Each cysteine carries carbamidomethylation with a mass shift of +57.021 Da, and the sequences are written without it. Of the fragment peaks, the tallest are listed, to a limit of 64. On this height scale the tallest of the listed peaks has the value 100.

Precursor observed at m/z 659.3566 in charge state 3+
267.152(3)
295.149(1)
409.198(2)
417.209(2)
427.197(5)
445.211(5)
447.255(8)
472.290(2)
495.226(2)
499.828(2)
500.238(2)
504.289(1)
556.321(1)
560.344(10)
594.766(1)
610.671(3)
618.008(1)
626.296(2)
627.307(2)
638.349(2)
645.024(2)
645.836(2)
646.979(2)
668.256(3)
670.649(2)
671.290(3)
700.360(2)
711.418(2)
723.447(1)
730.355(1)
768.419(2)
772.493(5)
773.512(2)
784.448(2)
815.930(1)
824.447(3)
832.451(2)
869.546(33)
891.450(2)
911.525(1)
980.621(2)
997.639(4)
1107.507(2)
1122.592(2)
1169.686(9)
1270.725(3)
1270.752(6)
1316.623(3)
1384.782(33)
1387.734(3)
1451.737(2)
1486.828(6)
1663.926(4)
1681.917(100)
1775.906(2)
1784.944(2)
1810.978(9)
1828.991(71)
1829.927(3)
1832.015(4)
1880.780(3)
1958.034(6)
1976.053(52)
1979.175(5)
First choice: FFN(-17.03)VTNTGDKPLVLSNVK (confidence 0.50) / FFNVTN(-17.03)TGDKPLVLSNVK (confidence 0.15)
Measured neutral mass: 1975.048 Da
Assignments (top candidate):
y16 1681.92
y17 1828.99
precursor 1976.05
y8 869.55
y13 1384.78
y5 560.34
y11 1169.69
y17-H2O 1810.98
y4 447.26
internal-FN(-17.03)VT 445.21
y7 772.49
y16-H2O 1663.93
y9 997.64
b17 1829.93
a2 267.15
y12 1270.73
y16-H2O^2 832.45
y9-NH3 980.62
b13-NH3^2 700.36
y15-NH3^2 784.45
b10 1107.51
b2 295.15

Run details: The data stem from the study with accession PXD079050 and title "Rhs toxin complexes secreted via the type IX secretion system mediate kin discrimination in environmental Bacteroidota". Sample source (organism): Chryseobacterium nematophagum. The sample: material: culture supernatant (secreted proteins); time: overnight culture; extract: TCA precipitation. Enzymatic digestion was performed using trypsin. Note that the instrument was timsTOF HT.